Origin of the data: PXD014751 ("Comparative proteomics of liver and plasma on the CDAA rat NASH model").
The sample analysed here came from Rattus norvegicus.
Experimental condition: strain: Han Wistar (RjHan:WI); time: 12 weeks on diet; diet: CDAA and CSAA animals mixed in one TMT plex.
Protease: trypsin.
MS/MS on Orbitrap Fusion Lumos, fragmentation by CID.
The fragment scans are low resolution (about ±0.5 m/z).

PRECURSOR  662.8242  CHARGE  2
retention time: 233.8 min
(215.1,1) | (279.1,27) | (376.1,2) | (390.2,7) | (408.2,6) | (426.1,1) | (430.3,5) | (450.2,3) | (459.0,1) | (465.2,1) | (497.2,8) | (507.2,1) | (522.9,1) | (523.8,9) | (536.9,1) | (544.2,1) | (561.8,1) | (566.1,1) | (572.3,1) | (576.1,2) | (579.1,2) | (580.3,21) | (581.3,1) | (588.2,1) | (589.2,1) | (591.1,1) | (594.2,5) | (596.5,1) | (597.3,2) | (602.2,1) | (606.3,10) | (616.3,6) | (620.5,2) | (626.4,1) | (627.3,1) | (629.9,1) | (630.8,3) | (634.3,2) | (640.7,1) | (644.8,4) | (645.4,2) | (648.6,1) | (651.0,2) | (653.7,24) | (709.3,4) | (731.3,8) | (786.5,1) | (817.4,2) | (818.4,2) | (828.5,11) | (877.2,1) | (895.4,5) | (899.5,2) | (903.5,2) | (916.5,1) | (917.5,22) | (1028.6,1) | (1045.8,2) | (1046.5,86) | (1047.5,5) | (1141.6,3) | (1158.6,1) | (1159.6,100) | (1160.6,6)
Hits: {"[+229.1629]-TVWDWELM[+15.9949]": "very strong, 99%"}
Chemical formula: C59[13C]4H90N11[15N]O17S
Theoretical neutral mass: 1323.6372 Da
Mass error: -2.5 ppm
Share of listed intensity explained: 71%
Bond coverage: 6 of 7
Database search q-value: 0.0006
Protein: Endoplasmin (Hsp90b1, Q66HD0)
Protein positions: 329-336
Annotation: y2 at 279.1 | y3-H2O at 390.2 | y3 at 408.2 | b2 at 430.3 | y4 at 594.2 | b3 at 616.3 | parent-H2O^2+ at 653.7 | y5 at 709.3 | b4 at 731.3 | y6 at 895.4 | b5 at 917.5 | b6 at 1046.5 | b6 iso1 at 1047.5 | b7-H2O at 1141.6 | b7 at 1159.6 | b7 iso1 at 1160.6